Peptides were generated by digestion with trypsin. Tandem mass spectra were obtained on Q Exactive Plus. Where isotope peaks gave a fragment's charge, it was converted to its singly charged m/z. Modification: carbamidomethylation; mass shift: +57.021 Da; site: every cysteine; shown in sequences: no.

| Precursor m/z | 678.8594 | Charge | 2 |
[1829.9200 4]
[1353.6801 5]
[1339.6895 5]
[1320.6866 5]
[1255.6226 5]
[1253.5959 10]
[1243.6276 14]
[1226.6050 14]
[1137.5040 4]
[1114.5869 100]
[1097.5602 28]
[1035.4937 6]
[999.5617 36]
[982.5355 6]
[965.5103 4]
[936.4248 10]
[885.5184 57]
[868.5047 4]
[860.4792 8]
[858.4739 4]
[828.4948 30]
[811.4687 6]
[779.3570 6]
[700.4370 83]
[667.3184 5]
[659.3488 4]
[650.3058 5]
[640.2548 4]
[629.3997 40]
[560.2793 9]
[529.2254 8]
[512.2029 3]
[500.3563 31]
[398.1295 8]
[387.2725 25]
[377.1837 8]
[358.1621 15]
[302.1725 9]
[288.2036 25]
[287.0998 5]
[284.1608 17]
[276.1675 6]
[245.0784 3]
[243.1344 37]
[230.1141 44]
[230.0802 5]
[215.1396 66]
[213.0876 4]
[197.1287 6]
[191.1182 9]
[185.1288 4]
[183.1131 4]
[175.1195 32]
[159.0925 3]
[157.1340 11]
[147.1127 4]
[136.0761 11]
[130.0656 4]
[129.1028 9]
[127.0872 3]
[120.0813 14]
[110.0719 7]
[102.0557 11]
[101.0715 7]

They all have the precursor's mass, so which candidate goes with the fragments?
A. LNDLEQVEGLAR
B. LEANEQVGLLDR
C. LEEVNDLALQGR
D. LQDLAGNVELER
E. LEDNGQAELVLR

(E)
The number of matched b and y ions is 2 for A, 4 for B, 4 for C, 2 for D and 14 for E.

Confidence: 99%
Marked peaks: 175.1195 -> y(1) +R | 288.2036 -> y(2) +L | 387.2725 -> y(3) +V | 500.3563 -> y(4) +L | 629.3997 -> y(5) +E | 700.4370 -> y(6) +A | 828.4948 -> y(7) +Q | 885.5184 -> y(8) +G | 999.5617 -> y(9) +N | 1114.5869 -> y(10) +D | 1243.6276 -> y(11) +E | 243.1344 -> b(2) +LE | 358.1621 -> b(3) +D | 529.2254 -> b(5) +NG | 811.4687 -> y(7)-NH3 | 982.5355 -> y(9)-NH3 | 1097.5602 -> y(10)-NH3 | 1226.6050 -> y(11)-NH3 | 512.2029 -> b(5)-NH3 | 640.2548 -> b(6)-NH3 | 215.1396 -> a(2) | 245.0784 -> internal ED | 287.0998 -> internal DNG | 101.0715 -> imm Q | 102.0557 -> imm E